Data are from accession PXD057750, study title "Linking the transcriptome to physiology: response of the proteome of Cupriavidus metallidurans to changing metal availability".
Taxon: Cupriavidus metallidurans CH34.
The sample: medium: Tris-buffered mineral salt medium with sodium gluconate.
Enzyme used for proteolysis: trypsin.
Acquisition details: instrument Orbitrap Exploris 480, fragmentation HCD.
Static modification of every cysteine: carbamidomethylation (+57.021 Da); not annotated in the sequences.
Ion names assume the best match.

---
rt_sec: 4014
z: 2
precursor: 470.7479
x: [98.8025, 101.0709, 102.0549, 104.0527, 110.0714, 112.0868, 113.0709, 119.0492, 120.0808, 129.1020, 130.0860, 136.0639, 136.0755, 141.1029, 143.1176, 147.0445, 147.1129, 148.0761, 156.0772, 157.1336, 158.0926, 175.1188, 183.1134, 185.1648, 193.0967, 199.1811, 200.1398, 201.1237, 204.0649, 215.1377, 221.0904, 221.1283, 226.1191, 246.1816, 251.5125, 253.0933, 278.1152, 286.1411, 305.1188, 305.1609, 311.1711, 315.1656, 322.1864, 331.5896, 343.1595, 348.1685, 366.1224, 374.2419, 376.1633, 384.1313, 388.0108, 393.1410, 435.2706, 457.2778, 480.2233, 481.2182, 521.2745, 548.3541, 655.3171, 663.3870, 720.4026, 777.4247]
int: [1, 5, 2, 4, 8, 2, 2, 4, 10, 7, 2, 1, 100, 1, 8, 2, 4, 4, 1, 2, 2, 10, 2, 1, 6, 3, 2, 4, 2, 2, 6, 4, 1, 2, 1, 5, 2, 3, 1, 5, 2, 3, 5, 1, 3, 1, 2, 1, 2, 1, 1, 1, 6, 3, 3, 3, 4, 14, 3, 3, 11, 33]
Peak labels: 175.1188: y1 +R; 322.1864: y2 +F; 435.2706: y3 +I; 548.3541: y4 +I; 663.3870: y5 +D; 720.4026: y6 +G; 777.4247: y7 +G; 221.0904: b2 +YG; 278.1152: b3 +G; 393.1410: b4 +D; 158.0926: y1-NH3; 305.1609: y2-NH3; 193.0967: a2; 286.1411: internal GDI; 343.1595: internal GGDI; 374.2419: internal IIF; 112.0868: imm(R-NH3); 120.0808: imm(F); 136.0755: imm(Y)
Best candidate: YGGDIIFR - 99%
PTMs: none
Precursor error: -0.2 ppm
Intensity explained: 65%
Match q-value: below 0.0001
Source protein: Thioesterase (Rmet_5117, Q1LD00)
Position in protein: 109-116
Taxon: Cupriavidus metallidurans